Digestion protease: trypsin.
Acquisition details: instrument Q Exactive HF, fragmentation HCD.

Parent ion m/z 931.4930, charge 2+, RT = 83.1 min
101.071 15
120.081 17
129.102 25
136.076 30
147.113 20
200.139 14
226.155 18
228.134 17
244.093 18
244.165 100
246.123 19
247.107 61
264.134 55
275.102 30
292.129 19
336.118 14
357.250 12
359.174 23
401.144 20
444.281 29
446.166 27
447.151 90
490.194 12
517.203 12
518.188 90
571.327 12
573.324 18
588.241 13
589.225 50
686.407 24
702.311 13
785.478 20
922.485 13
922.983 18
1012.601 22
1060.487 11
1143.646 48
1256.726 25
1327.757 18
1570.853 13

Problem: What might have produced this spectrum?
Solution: QYGDAAIMNIVLESLPK
Conf.: 99%
Also possible: none

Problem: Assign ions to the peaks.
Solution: 101.071: a1 | 129.102: y1-H2O | 136.076: imm. Y | 147.113: y1 | 200.139: internal-NI-CO | 226.155: y2-H2O | 228.134: internal-NI | 244.093: internal-GDA | 244.165: y2 | 264.134: a2 | 275.102: b2-NH3 | 292.129: b2 | 336.118: internal-YGD | 357.250: y3 | 359.174: internal-IMN | 444.281: y4 | 446.166: b4-H2O | 447.151: b4-NH3 | 517.203: b5-H2O | 518.188: b5-NH3 | 573.324: y5 | 588.241: b6-H2O | 589.225: b6-NH3 | 686.407: y6 | 702.311: b7-NH3 | 785.478: y7 | 922.485: precursor-H2O(2+) | 922.983: precursor-NH3(2+) | 1012.601: y9 | 1143.646: y10 | 1256.726: y11 | 1327.757: y12 | 1570.853: y15